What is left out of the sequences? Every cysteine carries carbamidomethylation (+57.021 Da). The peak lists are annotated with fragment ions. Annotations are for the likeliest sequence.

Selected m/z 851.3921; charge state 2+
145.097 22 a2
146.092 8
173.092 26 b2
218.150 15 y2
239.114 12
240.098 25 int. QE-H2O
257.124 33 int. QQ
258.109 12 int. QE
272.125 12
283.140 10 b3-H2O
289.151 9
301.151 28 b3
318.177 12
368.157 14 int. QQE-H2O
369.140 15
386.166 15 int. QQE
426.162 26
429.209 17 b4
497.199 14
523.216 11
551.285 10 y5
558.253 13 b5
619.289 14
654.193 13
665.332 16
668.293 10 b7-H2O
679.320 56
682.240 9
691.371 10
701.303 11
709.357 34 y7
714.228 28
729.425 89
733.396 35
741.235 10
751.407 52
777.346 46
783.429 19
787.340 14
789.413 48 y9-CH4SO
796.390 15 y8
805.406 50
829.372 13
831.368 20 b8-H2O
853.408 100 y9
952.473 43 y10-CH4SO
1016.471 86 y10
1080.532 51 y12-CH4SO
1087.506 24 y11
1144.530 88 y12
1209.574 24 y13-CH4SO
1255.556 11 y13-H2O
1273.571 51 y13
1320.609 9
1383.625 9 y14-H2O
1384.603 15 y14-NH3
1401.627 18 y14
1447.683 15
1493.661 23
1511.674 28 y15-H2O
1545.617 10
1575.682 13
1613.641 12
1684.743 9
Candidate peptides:
1. TAQQEGAYGSGTSM[Oxidation]VAK | very strong, 99%
Modifications: oxidation on M14
Precursor mass error: +1.2 ppm
Intensity explained: 57%
Bonds covered: 11 of 16
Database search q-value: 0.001
Protein: PDGLE domain-containing protein (NCAV_0486, A0A2K5APZ8)
Protein positions: 77-93
Protein's organism: Candidatus Nitrosocaldus
Measured neutral mass: 1700.770 Da
Cleavage: one end was not made by the enzyme
Order taken from the database: T1-A2, G11-T12, S13-V15, A16-K17

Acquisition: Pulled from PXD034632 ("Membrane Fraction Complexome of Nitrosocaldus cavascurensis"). The sample was prepared from Candidatus Nitrosocaldus cavascurensis. Sample conditions: material: cell membrane fraction; medium: freshwater medium with 1 mM ammonium chloride and 1 mM pyruvate; setting: bioreactor batch culture at 68 °C, pH 7.0; extract: n-dodecyl-beta-D-maltoside solubilized membrane proteins, blue-native PAGE gel bands. Digestion was done with trypsin. The experiment used Q Exactive HF as its mass spectrometer. The software merged each recognised isotope cluster into one peak at charge 1.